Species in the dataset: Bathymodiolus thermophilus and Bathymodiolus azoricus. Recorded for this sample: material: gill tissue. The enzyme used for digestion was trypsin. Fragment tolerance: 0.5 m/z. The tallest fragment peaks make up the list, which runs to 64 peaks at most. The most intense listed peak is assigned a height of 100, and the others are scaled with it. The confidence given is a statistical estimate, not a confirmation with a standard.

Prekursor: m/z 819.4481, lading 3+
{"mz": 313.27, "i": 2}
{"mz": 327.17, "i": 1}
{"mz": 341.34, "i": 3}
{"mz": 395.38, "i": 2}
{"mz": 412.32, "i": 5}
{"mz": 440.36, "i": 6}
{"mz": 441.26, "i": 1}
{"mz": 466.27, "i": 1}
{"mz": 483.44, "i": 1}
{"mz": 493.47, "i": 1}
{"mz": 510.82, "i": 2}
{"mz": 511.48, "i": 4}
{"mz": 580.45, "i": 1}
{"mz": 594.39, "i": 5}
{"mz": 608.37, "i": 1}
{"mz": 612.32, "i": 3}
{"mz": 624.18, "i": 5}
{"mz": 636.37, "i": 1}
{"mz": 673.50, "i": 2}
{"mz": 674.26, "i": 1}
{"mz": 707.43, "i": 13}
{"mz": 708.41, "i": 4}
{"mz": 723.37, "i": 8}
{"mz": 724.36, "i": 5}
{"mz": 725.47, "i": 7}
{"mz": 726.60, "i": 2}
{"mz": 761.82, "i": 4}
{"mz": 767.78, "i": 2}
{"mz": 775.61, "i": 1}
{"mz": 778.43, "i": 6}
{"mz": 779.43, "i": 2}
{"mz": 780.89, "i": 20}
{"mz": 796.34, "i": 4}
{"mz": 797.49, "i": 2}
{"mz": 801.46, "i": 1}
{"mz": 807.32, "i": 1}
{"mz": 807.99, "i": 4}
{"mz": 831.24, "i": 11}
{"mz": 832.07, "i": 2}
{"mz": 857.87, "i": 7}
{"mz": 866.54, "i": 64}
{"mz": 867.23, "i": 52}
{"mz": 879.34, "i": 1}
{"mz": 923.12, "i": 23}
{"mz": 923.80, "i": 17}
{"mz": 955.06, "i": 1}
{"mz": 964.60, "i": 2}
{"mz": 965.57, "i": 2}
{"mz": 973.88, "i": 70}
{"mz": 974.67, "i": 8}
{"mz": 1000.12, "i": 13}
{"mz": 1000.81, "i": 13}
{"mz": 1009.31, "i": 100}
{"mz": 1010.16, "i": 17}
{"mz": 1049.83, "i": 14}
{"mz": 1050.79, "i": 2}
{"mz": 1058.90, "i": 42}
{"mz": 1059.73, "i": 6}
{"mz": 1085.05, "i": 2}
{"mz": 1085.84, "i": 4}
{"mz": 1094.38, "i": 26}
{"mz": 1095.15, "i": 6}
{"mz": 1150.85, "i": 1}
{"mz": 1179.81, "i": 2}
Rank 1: VGIAVATIATDVVSAGEFNNPVRR
ID confidence: 0.99
Modifications: none; Theoretical neutral mass: 2455.3183 Da; Cleavages seen: 8 of 23; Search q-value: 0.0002; Observed mass: 2455.322 Da
Identified fragments: 1009.31: y19 2+, 973.88: y18 2+, 866.54: y16 2+, 1058.90: y20 2+, 1094.38: y21 2+, 923.12: y17 2+, 1049.83: y20-H2O 2+, 1000.12: y19-H2O 2+, 707.43: b8-H2O, 831.24: y15 2+, 725.47: b8, 440.36: b5, 594.39: b7-H2O, 796.34: b9, 511.48: b6, 708.41: b8-H2O isotope, 341.34: b4, 612.32: b7, 1085.05: y21-H2O 2+, 965.57: b20 2+, 726.60: b8 isotope, 797.49: b9 isotope, 441.26: b5 isotope